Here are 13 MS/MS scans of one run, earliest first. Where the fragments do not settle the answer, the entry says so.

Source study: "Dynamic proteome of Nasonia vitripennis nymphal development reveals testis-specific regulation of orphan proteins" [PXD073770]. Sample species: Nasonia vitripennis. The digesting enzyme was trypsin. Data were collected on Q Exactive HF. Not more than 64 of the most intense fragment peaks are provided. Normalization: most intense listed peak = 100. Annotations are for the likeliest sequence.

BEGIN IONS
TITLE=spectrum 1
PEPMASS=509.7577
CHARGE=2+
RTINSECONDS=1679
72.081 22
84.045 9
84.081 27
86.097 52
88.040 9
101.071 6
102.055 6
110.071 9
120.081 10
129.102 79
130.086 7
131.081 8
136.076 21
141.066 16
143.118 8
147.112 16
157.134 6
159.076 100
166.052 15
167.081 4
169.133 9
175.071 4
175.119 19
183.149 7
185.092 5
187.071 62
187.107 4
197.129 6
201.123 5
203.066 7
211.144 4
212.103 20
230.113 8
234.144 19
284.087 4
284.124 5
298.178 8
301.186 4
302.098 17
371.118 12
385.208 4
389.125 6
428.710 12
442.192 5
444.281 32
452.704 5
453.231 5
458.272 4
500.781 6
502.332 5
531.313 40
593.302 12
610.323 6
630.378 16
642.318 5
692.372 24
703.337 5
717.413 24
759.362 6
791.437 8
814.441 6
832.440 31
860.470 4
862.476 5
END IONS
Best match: not identified

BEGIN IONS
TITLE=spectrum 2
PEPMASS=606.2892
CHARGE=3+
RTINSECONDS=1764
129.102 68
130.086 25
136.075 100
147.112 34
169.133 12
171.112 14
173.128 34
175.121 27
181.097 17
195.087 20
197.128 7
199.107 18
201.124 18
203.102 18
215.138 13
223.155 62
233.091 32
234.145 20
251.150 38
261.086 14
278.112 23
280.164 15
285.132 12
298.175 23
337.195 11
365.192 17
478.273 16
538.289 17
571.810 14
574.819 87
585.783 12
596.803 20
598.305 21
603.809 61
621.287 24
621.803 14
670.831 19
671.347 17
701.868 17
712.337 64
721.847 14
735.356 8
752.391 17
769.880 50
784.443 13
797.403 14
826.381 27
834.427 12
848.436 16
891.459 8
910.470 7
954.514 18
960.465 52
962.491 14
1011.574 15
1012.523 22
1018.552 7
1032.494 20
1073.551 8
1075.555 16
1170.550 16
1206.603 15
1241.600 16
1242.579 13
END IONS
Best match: no peptide assigned

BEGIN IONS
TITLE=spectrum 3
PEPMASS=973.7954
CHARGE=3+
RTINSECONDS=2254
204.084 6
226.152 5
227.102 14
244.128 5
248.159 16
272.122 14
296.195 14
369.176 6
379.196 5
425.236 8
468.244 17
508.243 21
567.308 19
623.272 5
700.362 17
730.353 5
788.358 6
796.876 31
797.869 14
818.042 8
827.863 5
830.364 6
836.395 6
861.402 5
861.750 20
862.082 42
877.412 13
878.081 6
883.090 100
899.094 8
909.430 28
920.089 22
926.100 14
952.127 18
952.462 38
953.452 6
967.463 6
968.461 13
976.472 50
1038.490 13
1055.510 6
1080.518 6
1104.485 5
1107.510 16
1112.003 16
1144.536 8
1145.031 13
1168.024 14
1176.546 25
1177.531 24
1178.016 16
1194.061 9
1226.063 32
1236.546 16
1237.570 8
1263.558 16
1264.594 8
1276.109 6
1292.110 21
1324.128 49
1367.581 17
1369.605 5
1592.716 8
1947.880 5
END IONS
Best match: unknown
Several fragments fit a peptide of similar m/z: AAEPVVEM(ox)KPEEPKMEMPQKDEMTK/3 at m/z 973.46, with 248.159 y2, 272.122 b3, 369.176 b4, 468.244 b5, 508.243 y4, 623.272 y5, 976.472 y8, 1107.510 y9, 1947.880 y16

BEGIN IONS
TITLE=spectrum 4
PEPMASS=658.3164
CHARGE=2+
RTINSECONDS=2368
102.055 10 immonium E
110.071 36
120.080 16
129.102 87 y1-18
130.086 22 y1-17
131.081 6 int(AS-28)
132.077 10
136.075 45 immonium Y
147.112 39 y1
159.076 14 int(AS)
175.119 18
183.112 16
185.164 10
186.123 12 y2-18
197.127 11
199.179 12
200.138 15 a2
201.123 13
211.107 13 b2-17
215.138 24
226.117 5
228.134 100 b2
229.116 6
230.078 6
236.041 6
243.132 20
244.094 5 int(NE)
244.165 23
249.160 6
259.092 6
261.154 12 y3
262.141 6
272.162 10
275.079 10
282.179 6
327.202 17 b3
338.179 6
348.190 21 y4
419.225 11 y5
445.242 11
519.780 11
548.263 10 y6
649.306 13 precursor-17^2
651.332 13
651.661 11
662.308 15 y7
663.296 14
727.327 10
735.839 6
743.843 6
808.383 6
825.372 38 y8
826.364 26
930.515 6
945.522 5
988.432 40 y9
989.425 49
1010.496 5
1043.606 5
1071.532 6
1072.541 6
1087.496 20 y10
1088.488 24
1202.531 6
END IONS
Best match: INVYYNEASGGK picked at isotope +1
Chance of being right: 0.90
Close rivals: none
Mods: none

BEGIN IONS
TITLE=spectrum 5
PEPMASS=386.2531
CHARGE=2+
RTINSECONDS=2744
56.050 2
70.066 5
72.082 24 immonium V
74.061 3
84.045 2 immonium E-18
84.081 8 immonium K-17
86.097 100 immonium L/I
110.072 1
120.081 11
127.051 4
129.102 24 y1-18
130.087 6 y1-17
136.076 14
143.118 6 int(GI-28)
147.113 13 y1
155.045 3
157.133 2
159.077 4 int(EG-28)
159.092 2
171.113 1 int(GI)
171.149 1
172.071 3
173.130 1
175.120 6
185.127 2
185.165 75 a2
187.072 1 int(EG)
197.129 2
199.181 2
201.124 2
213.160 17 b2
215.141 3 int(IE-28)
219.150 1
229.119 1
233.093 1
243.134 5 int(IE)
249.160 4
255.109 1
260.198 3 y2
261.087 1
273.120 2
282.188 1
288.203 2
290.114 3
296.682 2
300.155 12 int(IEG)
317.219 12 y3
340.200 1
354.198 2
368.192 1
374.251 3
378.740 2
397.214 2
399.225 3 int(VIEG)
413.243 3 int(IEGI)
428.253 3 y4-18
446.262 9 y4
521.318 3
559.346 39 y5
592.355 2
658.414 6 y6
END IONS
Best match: LVIEGIK
Chance of being right: 0.95
Close rivals: none
Mods: none | Mass error: +1.9 ppm

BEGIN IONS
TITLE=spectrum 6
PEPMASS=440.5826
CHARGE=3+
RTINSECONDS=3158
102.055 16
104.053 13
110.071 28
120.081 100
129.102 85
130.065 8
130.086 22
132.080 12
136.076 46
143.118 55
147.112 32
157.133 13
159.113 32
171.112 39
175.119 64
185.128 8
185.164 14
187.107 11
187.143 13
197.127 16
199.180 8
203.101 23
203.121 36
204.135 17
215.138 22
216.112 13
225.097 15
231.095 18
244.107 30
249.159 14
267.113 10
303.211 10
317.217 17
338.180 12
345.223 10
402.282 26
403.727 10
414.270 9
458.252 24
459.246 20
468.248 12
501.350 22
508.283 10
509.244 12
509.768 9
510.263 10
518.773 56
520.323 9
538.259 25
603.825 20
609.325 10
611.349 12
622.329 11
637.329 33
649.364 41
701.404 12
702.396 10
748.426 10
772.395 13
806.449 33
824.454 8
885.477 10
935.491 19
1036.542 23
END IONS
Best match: no reliable match

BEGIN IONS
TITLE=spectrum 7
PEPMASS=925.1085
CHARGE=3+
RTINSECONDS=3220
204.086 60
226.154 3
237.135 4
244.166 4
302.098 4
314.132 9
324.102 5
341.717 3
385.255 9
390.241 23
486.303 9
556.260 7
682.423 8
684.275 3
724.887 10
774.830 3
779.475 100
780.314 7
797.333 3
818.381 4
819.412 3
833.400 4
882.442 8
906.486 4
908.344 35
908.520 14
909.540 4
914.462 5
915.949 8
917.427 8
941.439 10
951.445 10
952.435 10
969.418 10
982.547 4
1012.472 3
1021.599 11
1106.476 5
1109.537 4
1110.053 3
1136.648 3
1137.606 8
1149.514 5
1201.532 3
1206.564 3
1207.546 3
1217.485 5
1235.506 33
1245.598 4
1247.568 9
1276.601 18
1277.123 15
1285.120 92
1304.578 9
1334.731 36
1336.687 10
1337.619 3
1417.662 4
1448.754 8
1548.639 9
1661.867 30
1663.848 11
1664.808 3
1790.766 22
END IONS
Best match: none found

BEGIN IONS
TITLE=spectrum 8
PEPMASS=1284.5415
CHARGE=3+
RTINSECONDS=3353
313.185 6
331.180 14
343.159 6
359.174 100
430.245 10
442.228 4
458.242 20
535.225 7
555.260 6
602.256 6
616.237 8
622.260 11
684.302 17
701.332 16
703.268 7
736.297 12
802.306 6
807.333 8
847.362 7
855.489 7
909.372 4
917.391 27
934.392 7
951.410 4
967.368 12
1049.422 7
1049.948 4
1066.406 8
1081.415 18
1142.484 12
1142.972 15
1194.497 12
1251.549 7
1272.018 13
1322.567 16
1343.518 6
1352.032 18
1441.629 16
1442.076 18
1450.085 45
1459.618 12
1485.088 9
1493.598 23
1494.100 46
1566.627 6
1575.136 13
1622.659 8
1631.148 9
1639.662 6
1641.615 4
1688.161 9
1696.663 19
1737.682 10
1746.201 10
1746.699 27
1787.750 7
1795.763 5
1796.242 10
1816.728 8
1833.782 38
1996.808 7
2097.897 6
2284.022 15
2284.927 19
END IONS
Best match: unidentified

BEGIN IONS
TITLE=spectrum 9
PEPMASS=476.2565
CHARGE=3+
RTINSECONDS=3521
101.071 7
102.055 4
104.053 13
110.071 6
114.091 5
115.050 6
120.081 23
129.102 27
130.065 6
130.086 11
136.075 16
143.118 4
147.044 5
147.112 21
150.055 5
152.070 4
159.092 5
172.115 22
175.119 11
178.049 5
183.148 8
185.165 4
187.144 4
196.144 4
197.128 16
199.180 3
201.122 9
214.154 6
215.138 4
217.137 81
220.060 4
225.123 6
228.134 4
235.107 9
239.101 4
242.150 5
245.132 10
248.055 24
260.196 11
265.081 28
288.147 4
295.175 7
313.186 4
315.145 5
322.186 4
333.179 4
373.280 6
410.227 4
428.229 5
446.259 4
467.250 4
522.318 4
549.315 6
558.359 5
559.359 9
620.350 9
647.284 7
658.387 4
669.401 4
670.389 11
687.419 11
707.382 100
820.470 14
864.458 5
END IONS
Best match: no peptide assigned

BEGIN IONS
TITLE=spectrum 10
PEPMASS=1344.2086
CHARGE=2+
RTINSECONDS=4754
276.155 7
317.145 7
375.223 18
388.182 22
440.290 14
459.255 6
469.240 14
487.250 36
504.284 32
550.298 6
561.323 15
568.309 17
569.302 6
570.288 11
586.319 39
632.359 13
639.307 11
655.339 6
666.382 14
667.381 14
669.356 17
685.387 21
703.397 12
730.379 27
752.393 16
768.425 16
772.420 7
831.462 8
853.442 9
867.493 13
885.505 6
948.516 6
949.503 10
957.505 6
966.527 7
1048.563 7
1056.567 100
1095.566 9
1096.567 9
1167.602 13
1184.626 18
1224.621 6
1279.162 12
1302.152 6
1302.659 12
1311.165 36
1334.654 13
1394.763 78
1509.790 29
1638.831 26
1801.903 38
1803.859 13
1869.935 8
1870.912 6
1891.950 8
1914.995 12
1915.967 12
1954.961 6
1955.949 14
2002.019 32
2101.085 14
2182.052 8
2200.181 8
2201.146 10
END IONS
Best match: no confident match
Several fragments fit a peptide of similar m/z: TTGLEHLTLEQM(ox)LEDNLPEPM(ox)LK/2 at m/z 1342.67, with 504.284 y4, 639.307 b6, 730.379 y6, 752.393 b7, 853.442 b8, 957.505 y8, 966.527 b9, 1095.566 b10

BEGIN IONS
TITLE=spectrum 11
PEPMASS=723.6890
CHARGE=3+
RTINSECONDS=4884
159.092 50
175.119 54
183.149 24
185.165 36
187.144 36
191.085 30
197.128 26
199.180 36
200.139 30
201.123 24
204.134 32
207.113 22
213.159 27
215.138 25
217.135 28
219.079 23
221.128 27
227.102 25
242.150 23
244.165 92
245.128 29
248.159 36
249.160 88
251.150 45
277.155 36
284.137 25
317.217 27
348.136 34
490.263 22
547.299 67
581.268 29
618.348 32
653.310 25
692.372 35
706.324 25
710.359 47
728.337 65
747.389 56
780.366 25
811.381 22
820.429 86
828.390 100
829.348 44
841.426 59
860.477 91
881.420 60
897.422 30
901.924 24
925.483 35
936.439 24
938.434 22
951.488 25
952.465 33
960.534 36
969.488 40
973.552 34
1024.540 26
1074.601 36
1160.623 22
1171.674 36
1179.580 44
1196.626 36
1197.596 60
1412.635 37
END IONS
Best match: no confident match

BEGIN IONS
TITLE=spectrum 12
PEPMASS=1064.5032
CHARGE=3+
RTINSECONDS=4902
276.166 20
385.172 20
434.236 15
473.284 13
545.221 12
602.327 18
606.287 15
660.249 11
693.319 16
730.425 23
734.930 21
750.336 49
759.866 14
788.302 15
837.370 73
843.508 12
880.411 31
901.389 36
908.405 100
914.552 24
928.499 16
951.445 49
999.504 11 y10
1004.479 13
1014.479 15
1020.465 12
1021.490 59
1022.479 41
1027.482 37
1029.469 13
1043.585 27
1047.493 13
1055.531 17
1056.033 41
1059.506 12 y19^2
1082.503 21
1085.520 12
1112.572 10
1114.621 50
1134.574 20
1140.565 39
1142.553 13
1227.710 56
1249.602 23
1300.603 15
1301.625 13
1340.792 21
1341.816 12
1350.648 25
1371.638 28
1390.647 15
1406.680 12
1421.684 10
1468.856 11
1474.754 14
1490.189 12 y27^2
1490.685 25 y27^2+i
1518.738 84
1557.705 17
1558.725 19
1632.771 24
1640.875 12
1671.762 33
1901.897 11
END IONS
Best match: VIAESDAMQEFLTDRLEEDGDQGPAVDLK
Chance of being right: 0.60
Close rivals: none

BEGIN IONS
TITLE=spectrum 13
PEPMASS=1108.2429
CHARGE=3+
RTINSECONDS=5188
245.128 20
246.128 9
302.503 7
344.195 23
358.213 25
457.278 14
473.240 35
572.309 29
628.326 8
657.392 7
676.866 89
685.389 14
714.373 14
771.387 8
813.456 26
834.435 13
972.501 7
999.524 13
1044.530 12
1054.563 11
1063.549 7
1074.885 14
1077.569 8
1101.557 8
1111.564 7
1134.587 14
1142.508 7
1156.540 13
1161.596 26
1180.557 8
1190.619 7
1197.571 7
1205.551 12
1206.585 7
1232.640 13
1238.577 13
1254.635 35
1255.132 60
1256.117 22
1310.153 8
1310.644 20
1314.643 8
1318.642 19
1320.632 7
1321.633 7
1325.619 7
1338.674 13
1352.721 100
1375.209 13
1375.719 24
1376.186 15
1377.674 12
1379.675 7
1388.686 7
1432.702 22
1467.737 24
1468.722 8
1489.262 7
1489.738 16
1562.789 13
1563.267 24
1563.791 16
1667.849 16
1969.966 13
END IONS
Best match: no reliable match